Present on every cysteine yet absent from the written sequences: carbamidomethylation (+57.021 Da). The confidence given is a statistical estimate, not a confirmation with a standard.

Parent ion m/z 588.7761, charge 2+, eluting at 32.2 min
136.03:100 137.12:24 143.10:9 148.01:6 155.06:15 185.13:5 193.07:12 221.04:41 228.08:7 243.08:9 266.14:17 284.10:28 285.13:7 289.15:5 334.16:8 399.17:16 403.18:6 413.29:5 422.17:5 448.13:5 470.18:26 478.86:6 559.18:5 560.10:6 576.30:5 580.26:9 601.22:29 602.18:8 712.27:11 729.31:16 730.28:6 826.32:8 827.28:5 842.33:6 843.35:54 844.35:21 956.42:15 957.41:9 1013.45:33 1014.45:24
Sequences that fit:
#1 YGLNQMADEK(+8) - 99%
PTMs: a heavy SILAC label on K10
Backbone bonds with an ion: 9 of 9
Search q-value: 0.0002
Source protein: Plasma membrane ATPase 1 (PMA1, P05030)
Residues: 100-109
Taxon: Saccharomyces cerevisiae
Neutral mass: 1175.538 Da
Order not fixed by the main ion series: none
Identified fragments:
136.03 100 ?
137.12 24 ?
143.10 9 ?
148.01 6 ?
155.06 15 y1
185.13 5 ?
193.07 12 a2
221.04 41 b2
228.08 7 ?
243.08 9 ?
266.14 17 y2-H2O
284.10 28 y2
285.13 7 ?
289.15 5 ?
334.16 8 b3
399.17 16 y3
403.18 6 ?
413.29 5 y7-H2O^2
422.17 5 y7^2
448.13 5 b4
470.18 26 y4
478.86 6 y8^2
559.18 5 b5-NH3
560.10 6 ?
576.30 5 b5
580.26 9 ?
601.22 29 y5
602.18 8 y5 13C
712.27 11 y6-NH3
729.31 16 y6
730.28 6 y6 13C
826.32 8 y7-NH3
827.28 5 y7-NH3 13C
842.33 6 ?
843.35 54 y7
844.35 21 y7 13C
956.42 15 y8
957.41 9 y8 13C
1013.45 33 y9
1014.45 24 y9 13C

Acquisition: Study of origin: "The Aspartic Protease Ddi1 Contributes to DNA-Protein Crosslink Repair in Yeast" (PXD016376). Taxonomy: Saccharomyces cerevisiae. The study asks whether the conserved aspartic protease Ddi1 helps repair DNA-protein crosslinks in budding yeast. Chromatin from yeast lacking WSS1 and DDI1, complemented with either wild-type DDI1 or the protease-dead ddi1-D220A and treated with hydroxyurea, was compared by SILAC proteomics. Recorded for this sample: material: chromatin fraction. Proteins were digested with trypsin. Setup: Orbitrap Fusion, HCD. Fragment tolerance: 0.5 m/z.